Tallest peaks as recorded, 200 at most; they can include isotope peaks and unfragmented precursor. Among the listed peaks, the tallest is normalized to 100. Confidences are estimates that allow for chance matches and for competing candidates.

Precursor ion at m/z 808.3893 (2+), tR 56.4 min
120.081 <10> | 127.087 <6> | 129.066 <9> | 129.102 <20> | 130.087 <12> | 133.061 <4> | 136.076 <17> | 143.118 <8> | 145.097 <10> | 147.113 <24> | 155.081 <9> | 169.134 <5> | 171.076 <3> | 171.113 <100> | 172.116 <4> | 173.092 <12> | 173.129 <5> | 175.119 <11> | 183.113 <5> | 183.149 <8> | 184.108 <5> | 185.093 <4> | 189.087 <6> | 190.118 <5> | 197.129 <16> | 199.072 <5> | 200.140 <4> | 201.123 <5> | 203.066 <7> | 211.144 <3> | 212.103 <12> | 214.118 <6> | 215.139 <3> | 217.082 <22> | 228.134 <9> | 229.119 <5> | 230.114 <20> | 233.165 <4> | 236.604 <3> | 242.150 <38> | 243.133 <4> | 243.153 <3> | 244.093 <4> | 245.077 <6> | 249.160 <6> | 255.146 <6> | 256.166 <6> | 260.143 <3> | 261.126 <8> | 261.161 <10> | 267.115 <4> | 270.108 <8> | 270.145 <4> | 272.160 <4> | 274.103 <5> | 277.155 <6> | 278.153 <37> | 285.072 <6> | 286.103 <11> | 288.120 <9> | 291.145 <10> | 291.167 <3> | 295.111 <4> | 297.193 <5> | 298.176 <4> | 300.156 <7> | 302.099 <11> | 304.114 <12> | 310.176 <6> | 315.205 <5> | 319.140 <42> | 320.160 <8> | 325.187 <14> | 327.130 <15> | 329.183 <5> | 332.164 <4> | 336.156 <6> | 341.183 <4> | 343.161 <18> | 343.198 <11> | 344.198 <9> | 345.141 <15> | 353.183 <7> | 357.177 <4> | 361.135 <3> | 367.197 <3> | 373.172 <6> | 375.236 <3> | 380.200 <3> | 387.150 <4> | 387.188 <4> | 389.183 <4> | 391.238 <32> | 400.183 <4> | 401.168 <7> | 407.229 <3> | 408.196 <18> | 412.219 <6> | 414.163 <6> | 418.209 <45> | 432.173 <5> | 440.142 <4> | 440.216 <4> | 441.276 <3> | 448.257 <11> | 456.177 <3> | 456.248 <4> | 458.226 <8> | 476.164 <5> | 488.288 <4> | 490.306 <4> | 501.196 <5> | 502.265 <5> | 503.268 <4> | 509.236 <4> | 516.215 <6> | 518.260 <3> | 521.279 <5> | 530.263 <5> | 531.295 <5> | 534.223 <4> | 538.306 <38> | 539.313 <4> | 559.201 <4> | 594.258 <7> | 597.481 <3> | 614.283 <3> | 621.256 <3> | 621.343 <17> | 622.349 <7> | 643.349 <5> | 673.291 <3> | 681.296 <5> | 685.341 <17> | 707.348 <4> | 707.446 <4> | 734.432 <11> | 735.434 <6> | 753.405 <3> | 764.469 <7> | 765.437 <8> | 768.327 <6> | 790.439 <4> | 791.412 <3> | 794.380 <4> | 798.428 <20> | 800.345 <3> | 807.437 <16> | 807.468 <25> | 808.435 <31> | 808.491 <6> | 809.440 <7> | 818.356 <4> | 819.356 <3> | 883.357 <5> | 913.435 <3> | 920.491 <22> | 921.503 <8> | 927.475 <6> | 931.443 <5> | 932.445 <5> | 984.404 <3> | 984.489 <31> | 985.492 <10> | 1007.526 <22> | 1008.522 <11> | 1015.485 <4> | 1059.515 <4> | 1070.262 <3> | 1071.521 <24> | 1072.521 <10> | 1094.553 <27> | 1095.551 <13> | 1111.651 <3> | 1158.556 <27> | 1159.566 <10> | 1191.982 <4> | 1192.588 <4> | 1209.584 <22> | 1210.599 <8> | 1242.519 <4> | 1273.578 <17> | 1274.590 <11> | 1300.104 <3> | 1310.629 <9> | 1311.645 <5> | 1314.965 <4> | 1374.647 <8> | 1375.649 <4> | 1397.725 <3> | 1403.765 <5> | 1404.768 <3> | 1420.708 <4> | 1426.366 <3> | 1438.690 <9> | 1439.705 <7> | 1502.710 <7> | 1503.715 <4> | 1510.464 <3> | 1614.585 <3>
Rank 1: IGATDSSGELM[+15.9949]FLMK (firm)
Mods: oxidation on M11
Molecular formula: C69H114N16O24S2
Mass error: +0.4 ppm
Intensity explained: 51%
Precursor neutral mass: 1614.764 Da
Order taken from the database: I1-G2
What each peak is: 171.113 -> b_2, 242.150 -> b_3, 538.306 -> y_4, 278.153 -> y_2, 391.238 -> y_3, 984.489 -> y_8, 1094.553 -> y_10-CH4SO, 1158.556 -> y_10, 1071.521 -> y_9, 147.113 -> y_1, 920.491 -> y_8-CH4SO, 1007.526 -> y_9-CH4SO, 1209.584 -> y_11-CH4SO, 230.114 -> int GAT, 129.102 -> y_1-H2O, 798.428 -> y_6, 408.196 -> int LM[+15.9949]F, 621.343 -> y_5-CH4SO, 685.341 -> y_5, 1273.578 -> y_11, 345.141 -> int GATD, 325.187 -> b_4-H2O, 1095.551 -> y_10-CH4SO isotope, 212.103 -> int GAT-H2O, 130.087 -> y_1-NH3, 304.114 -> int TDS, 1274.590 -> y_11 isotope, 734.432 -> y_6-CH4SO, 343.198 -> b_4, 286.103 -> int TDS-H2O, 1008.522 -> y_9-CH4SO isotope, 120.081 -> imm(F), 1159.566 -> y_10 isotope, 1072.521 -> y_9 isotope, 985.492 -> y_8 isotope, 1310.629 -> y_12-CH4SO, 288.120 -> int ATD, 1438.690 -> y_14-CH4SO, 143.118 -> a_2, 261.126 -> y_2-NH3, 458.226 -> b_5, 270.108 -> int ATD-H2O, 300.156 -> int GEL, 622.349 -> y_5-CH4SO isotope, 1439.705 -> y_14-CH4SO isotope, 927.475 -> y_7, 735.434 -> y_6-CH4SO isotope, 521.279 -> y_4-NH3, 274.103 -> int SGE, 315.205 -> a_4, 932.445 -> b_10 isotope, 931.443 -> b_10, 539.313 -> y_4 isotope, 440.216 -> b_5-H2O, 172.116 -> b_2 isotope, 387.188 -> int SGEL, 818.356 -> b_9, 800.345 -> b_9-H2O, 913.435 -> b_10-H2O, 819.356 -> b_9 isotope, 260.143 -> y_2-H2O, 243.153 -> b_3 isotope, 614.283 -> b_7-H2O, 361.135 -> int SSGE

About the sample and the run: Sample from Homo sapiens. Which fragmentation method? HCD.